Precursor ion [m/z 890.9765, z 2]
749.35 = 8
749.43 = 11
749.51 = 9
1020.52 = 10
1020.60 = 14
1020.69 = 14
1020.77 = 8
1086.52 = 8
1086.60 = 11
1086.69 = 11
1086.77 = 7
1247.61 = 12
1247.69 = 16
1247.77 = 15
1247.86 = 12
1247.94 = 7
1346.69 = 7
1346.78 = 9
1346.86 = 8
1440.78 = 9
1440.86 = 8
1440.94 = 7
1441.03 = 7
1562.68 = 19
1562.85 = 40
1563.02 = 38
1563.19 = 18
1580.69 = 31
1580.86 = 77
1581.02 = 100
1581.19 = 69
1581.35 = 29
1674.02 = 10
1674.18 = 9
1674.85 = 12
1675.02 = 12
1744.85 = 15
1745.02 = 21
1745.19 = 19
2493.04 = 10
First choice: SLPHVNIGTIGHVDHGK (fairly high, 90%)
Mods: none
Matched intensity: 26%
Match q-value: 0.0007
Order not fixed by the main ion series: S1-L2, P3-H4, N6-I7, G8-I10, G11-D14, H15-K17
Annotated peaks:
749.43	y7
1020.60	y10
1247.69	y12
1346.78	y13
1440.78	b14
1562.85	y15-H2O
1581.02	y15

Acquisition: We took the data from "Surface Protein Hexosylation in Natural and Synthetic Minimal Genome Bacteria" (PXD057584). Species in the dataset: Mycoplasmoides genitalium G37 and Mycoplasma mycoides subsp. capri str. GM12. Conditions of this sample: strain: JCVI-Syn3A; material: membrane-enriched cell fraction; genotype: synthetic minimal genome; medium: SP4 medium with 3 mg/mL maltose; time: stationary phase; extract: trypsin/Lys-C digest, C18 cleanup. The protein sample was treated with trypsin for digestion. The experiment used LTQ Orbitrap Velos Pro as its mass spectrometer. Fragment masses are of low resolution, good to about 0.5 m/z.